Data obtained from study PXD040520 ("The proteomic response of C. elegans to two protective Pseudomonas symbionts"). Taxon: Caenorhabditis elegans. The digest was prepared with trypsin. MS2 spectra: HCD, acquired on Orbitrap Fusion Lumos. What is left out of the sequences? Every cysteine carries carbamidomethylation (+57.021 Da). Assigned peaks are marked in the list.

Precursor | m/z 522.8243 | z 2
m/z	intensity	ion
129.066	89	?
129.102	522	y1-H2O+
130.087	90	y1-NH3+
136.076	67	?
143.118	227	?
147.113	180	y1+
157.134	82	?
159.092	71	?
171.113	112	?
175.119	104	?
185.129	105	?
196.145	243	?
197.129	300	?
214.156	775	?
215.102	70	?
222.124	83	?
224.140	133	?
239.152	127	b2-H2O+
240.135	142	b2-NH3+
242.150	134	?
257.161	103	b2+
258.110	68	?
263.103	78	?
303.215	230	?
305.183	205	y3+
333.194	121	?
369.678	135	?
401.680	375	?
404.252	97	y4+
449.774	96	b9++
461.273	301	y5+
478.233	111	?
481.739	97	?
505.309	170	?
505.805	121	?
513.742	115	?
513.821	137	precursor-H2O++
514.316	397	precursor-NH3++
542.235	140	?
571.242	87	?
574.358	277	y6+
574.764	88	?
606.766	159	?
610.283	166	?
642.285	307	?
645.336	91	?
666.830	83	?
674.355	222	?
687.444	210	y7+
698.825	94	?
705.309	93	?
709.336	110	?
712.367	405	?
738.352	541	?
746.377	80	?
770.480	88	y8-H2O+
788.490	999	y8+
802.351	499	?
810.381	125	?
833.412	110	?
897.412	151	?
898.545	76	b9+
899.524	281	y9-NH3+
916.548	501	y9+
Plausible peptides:
* KQTLLGVGTK - 0.99
PTMs: none
Elemental formula: C46H85N13O14
Theoretical neutral mass: 1043.6339 Da
Intensity explained: 38%
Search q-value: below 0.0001
From protein: proline--tRNA ligase (pars-1, Q22620)
Protein's organism: Caenorhabditis elegans
Precursor neutral mass: 1043.634 Da